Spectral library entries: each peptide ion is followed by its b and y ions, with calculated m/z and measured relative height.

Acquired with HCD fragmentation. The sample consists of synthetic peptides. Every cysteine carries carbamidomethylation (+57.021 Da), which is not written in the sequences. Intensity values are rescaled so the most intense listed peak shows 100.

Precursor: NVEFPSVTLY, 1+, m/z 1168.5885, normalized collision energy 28
- 182.0812:1 "y1"
- 214.1186:28 "b2"
- 295.1652:3 "y2"
- 343.1612:47 "b3"
- 396.2129:4 "y3"
- 490.2296:33 "b4"
- 495.2813:2 "y4"
- 582.3134:1 "y5"
- 587.2824:6 "b5"
- 674.3144:6 "b6"
- 679.3661:100 "y6"
- 773.3828:17 "b7"
- 826.4345:29 "y7"
- 874.4305:11 "b8"
- 955.4771:2 "y8"
- 987.5146:7 "b9"

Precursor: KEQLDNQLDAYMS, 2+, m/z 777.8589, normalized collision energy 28
- 237.0903:65 "y2"
- 386.2034:10 "b3"
- 428.7116:15 "b7++"
- 499.2875:14 "b4"
- 542.7671:45 "b9++"
- 578.2856:40 "b10++"
- 614.3144:22 "b5"
- 659.8173:16 "b11++"
- 856.4159:23 "b7"
- 969.5000:11 "b8"
- 1084.5270:22 "b9"
- 1155.5641:100 "b10"
- 1318.6273:43 "b11"

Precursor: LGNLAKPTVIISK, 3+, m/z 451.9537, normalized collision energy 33
- 147.1128:22 "y1"
- 171.1128:32 "b2"
- 230.6601:2 "y4++"
- 234.1448:73 "y2"
- 285.1557:66 "b3"
- 347.2289:31 "y3"
- 379.2445:18 "y7++"
- 398.2398:4 "b4"
- 443.2920:9 "y8++"
- 460.3130:21 "y4"
- 469.2769:2 "b5"
- 478.8106:3 "y9++"
- 535.3526:9 "y10++"
- 559.3813:9 "y5"
- 592.3741:12 "y11++"
- 597.3719:4 "b6"
- 620.8848:51 "y12++"
- 660.4291:9 "y6"
- 757.4818:100 "y7"
- 795.4723:4 "b8"
- 885.5768:20 "y8"
- 894.5407:19 "b9"
- 956.6139:18 "y9"
- 1007.6248:6 "b10"

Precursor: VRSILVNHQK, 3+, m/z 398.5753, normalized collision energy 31
- 147.1128:3 "y1"
- 206.6188:4 "y3++"
- 228.6501:1 "b4++"
- 256.1768:5 "b2"
- 263.6403:4 "y4++"
- 275.1714:10 "y2"
- 285.1921:2 "b5++"
- 313.1745:4 "y5++"
- 343.2088:22 "b3"
- 369.7165:2 "y6++"
- 412.2303:19 "y3"
- 456.2929:100 "b4"
- 460.2773:4 "b8++"
- 524.3065:2 "b9++"
- 526.2732:37 "y4"
- 569.3770:85 "b5"
- 625.3416:27 "y5"
- 668.4454:10 "b6"
- 738.4257:4 "y6"
- 782.4883:13 "b7"
- 919.5472:1 "b8"

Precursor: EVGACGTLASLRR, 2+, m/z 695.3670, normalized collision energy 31
- 175.1190:58 "y1"
- 229.1183:10 "b2"
- 286.1397:12 "b3"
- 331.2201:2 "y2"
- 357.1768:4 "b4"
- 408.7561:3 "y7++"
- 437.2669:6 "y8++"
- 444.3041:3 "y3"
- 517.2075:3 "b5"
- 517.2822:11 "y9++"
- 531.3362:7 "y4"
- 552.8008:11 "y10++"
- 581.3115:48 "y11++"
- 602.3733:6 "y5"
- 630.8457:100 "y12++"
- 715.4573:4 "y6"
- 873.5265:10 "y8"
- 1033.5571:10 "y9"
- 1104.5942:4 "y10"
- 1161.6157:6 "y11"
- 1215.6150:21 "b12"

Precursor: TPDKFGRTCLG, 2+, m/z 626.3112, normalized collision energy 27
- 189.1234:2 "y2"
- 199.1077:14 "b2"
- 314.1347:18 "b3"
- 349.1540:2 "y3"
- 442.2296:20 "b4"
- 469.7475:30 "y8++"
- 527.2609:48 "y9++"
- 532.2531:26 "b9++"
- 575.7873:100 "y10++"
- 588.7952:45 "b10++"
- 589.2980:29 "b5"
- 606.3028:5 "y5"
- 646.3195:2 "b6"
- 663.3243:52 "y6"
- 802.4206:3 "b7"
- 810.3927:90 "y7"
- 903.4683:4 "b8"
- 938.4877:35 "y8"
- 1053.5146:36 "y9"
- 1063.4989:2 "b9"
- 1150.5674:4 "y10"

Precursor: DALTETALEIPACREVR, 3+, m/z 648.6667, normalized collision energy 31
- 175.1190:7 "y1"
- 187.0713:25 "b2"
- 274.1874:17 "y2"
- 300.1554:12 "b3"
- 401.2031:6 "b4"
- 444.2294:10 "y7++"
- 500.7715:15 "y8++"
- 530.2457:1 "b5"
- 565.2928:12 "y9++"
- 621.8348:21 "y10++"
- 631.2933:1 "b6"
- 657.3533:27 "y11++"
- 702.3304:1 "b7"
- 707.8772:57 "y12++"
- 772.3985:48 "y13++"
- 822.9223:100 "y14++"
- 879.4644:16 "y15++"
- 887.4516:3 "y7"
- 1129.5782:1 "y9"

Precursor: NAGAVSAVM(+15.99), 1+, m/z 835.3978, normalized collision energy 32
- 166.0532:61 "y1"
- 186.0873:28 "b2"
- 243.1088:43 "b3"
- 265.1216:62 "y2"
- 314.1459:100 "b4"
- 336.1588:12 "y3"
- 413.2143:22 "b5"
- 423.1908:30 "y4"
- 500.2463:10 "b6"
- 522.2592:7 "y5"
- 571.2834:15 "b7"
- 593.2963:1 "y6"
- 650.3178:1 "y7"
- 670.3519:6 "b8"
- 721.3549:1 "y8"

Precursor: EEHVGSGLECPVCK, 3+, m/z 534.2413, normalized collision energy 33
- 147.1128:90 "y1"
- 252.1360:39 "y4++"
- 259.0925:6 "b2"
- 307.1435:61 "y2"
- 332.1513:18 "y5++"
- 396.1514:24 "b3"
- 406.2119:17 "y3"
- 469.7143:8 "b9++"
- 495.2198:17 "b4"
- 503.2646:100 "y4"
- 663.2953:43 "y5"
- 696.2947:44 "b7"
- 792.3379:26 "y6"
- 809.3788:39 "b8"
- 938.4214:23 "b9"

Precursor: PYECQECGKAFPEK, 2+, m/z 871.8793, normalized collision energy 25
- 147.1128:7 "y1"
- 261.1234:14 "b2"
- 373.2082:100 "y3"
- 390.1660:17 "b3"
- 520.2766:18 "y4"
- 550.1966:6 "b4"
- 591.3137:11 "y5"
- 677.2999:7 "y11++"
- 678.2552:11 "b5"
- 734.3052:7 "b12++"
- 741.8212:34 "y12++"
- 776.4301:10 "y7"
- 798.8265:25 "b13++"
- 807.2978:10 "b6"
- 823.3529:19 "y13++"
- 936.4608:14 "y8"
- 967.3284:5 "b7"
- 1065.5034:15 "y9"
- 1152.4448:10 "b9"
- 1193.5619:10 "y10"
- 1223.4819:19 "b10"
- 1353.5925:16 "y11"
- 1370.5504:75 "b11"
- 1482.6351:9 "y12"

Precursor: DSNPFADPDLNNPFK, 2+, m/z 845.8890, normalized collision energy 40
- 147.1128:21 "y1"
- 203.0663:14 "b2"
- 294.1812:29 "y2"
- 317.1092:20 "b3"
- 391.2340:100 "y3"
- 414.1619:17 "b4"
- 472.7455:6 "y8++"
- 505.2769:35 "y4"
- 561.2303:2 "b5"
- 619.3198:27 "y5"
- 632.2675:2 "b6"
- 687.8381:2 "y12++"
- 732.4039:28 "y6"
- 847.4308:7 "y7"
- 944.4836:97 "y8"
- 1059.5105:16 "y9"
- 1130.5476:18 "y10"
- 1277.6161:5 "y11"
- 1374.6688:2 "y12"

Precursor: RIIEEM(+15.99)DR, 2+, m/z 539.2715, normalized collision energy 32
- 175.1190:100 "y1"
- 270.1924:3 "b2"
- 290.1459:3 "y2"
- 383.2765:10 "b3"
- 437.1813:7 "y3"
- 512.3191:24 "b4"
- 566.2239:12 "y4"
- 641.3617:30 "b5"
- 788.3971:3 "b6"
- 808.3505:7 "y6"
- 903.4241:28 "b7"
- 921.4346:14 "y7"